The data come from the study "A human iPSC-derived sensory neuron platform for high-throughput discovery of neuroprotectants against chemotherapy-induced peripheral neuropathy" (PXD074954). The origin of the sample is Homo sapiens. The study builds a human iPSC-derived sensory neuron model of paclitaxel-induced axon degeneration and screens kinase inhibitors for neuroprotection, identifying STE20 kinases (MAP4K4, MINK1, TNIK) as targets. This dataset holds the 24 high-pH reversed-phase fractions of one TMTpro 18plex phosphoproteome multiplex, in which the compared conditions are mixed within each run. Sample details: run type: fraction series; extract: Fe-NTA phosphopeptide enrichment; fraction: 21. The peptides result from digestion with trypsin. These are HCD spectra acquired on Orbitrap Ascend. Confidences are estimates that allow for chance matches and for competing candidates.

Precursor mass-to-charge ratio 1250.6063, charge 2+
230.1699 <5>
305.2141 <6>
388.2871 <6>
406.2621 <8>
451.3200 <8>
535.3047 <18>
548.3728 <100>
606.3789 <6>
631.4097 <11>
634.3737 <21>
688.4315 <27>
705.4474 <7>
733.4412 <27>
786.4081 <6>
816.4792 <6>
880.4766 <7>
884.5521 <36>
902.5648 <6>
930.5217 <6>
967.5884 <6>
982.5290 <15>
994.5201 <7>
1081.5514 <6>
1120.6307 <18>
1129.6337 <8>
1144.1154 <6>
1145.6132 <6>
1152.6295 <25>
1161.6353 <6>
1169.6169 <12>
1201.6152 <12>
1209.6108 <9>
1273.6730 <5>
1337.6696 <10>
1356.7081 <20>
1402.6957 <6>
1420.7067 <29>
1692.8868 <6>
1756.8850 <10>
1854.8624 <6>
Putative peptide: (tmtpro)-TEVVM(ox)NSQQT(ph)PVGT(ph)PK(tmtpro)
Conf.: firm, 99%
Alternatives: none
PTMs: a TMTpro tag on the N-terminus, oxidation on M5, phosphorylation on T10, phosphorylation on T14 and a TMTpro tag on K16; Monoisotopic mass: 2499.1979 Da; Mass error: +0.1 ppm; Backbone bonds with an ion: 13 of 15; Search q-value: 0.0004; Taxon: Homo sapiens; Residues the ladder does not order: P11-V12, G13-T14
Assignments: 305.2141 tag ion | 406.2621 b1 | 451.3200 y1 | 535.3047 b2 | 548.3728 y2 | 606.3789 a3 | 631.4097 y3-H3PO4 | 634.3737 b3 | 688.4315 y4-H3PO4 | 705.4474 a4 | 733.4412 b4 | 786.4081 y4 | 816.4792 b5-CH4SO | 880.4766 b5 | 884.5521 y6-H3PO4 | 930.5217 b6-CH4SO | 982.5290 y6 | 994.5201 b6 | 1081.5514 b7 | 1145.6132 b8-CH4SO | 1201.6152 parent-H3PO4++ | 1209.6108 b8 | 1273.6730 b9-CH4SO | 1337.6696 b9 | 1420.7067 b10-H3PO4 | 1854.8624 b14-H3PO4